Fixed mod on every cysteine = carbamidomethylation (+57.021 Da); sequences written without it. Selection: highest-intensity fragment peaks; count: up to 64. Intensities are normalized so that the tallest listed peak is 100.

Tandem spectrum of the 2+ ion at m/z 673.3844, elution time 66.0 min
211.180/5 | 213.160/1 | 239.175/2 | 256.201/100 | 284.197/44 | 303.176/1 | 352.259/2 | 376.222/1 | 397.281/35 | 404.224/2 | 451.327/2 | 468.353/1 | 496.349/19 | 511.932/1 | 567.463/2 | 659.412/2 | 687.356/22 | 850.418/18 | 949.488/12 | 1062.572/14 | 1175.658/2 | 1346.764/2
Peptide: LAVLVYPWTQR (tentative); LALVVYPWTQR (speculative)
Observed mass: 1344.754 Da
Interpreted peaks (best match):
* 256.201 = a3
* 284.197 = b3
* 397.281 = b4
* 687.356 = y5
* 496.349 = b5
* 850.418 = y6
* 1062.572 = y8
* 949.488 = y7
* 659.412 = b6
* 404.224 = y3
* 468.353 = a5
* 376.222 = int LVY
* 213.160 = int VL
* 303.176 = y2

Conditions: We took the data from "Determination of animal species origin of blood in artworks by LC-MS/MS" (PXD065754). Conditions of this sample: extract: tryptic peptide digest. The proteins had been digested by trypsin. Instrument for these spectra: timsTOF HT.